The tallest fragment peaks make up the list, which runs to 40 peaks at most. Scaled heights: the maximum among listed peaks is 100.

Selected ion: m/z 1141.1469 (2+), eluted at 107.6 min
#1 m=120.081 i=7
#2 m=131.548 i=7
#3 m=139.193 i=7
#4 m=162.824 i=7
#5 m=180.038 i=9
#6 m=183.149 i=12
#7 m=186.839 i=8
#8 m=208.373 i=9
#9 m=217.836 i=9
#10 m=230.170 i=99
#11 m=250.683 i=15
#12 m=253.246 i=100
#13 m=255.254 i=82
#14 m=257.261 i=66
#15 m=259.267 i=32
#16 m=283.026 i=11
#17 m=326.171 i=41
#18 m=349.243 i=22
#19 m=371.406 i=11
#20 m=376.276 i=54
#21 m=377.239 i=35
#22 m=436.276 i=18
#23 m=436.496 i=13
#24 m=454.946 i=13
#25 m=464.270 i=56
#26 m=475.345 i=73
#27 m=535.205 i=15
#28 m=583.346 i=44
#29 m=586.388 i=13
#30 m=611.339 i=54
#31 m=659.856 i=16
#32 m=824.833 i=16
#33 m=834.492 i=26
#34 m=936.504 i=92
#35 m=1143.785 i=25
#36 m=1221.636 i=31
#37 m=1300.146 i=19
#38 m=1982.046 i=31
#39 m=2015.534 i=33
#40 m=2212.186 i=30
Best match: [+229.1629]-FSFPIDVADLLPFDVK[+229.1629] [99%]
Modified residues: a TMT 6/10/11-plex tag on the N-terminus and a TMT 6/10/11-plex tag on K16
Formula: C105[13C]8H171N19[15N]2O28
Mass error: -0.8 ppm
Share of listed intensity explained: 52%
Bond coverage: 8 of 15
Observed mass: 2280.279 Da
Order taken from the database: P4-D6, V7-D9, P12-D14
Marked peaks: 120.081 immonium F, 230.170 whole tag, 326.171 int PID, 349.243 a1, 376.276 y1, 377.239 b1, 436.276 a2, 464.270 b2, 475.345 y2, 583.346 a3, 611.339 b3, 834.492 y5, 936.504 b6, 1221.636 b9

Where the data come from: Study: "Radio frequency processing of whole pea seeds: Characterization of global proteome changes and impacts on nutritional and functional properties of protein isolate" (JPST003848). Sample organism: Lathyrus oleraceus subsp. oleraceus. Conditions of this sample: material: seed protein isolate. Proteins were proteolysed with trypsin. The data come from Q Exactive.